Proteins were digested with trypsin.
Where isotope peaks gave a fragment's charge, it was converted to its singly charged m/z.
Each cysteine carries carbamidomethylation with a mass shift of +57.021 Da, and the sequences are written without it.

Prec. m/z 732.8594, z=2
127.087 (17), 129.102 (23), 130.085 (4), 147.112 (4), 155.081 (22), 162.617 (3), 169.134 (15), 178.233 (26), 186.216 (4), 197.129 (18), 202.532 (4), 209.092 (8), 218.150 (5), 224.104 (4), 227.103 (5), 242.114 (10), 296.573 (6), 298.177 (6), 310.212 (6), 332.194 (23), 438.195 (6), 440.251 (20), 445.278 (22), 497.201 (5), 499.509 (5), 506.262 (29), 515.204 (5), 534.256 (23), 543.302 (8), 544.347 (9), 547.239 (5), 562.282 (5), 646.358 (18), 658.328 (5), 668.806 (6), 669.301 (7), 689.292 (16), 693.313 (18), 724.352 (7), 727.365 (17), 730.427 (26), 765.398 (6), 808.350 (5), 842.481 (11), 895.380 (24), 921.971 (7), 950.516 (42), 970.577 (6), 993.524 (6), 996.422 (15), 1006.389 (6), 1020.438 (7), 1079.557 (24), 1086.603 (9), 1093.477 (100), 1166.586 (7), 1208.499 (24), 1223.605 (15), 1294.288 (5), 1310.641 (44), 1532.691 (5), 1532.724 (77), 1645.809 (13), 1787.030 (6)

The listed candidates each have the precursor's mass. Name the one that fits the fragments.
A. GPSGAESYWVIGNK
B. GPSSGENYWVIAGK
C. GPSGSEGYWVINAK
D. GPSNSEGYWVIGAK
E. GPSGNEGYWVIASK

The answer is GPSGSEGYWVINAK, option C.

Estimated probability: 0.99
Peak annotations: a2 (127.087), y1-H2O (129.102), y1-NH3 (130.085), y1 (147.112), b2 (155.081), y2 (218.150), b3-H2O (224.104), b3 (242.114), y3 (332.194), y4 (445.278), b6-H2O (497.201), y5 (544.347), parent-NH3++ (724.352), y6 (730.427), y8 (950.516), b10 (1020.438), y9 (1079.557), y10 (1166.586), y11 (1223.605), y12 (1310.641)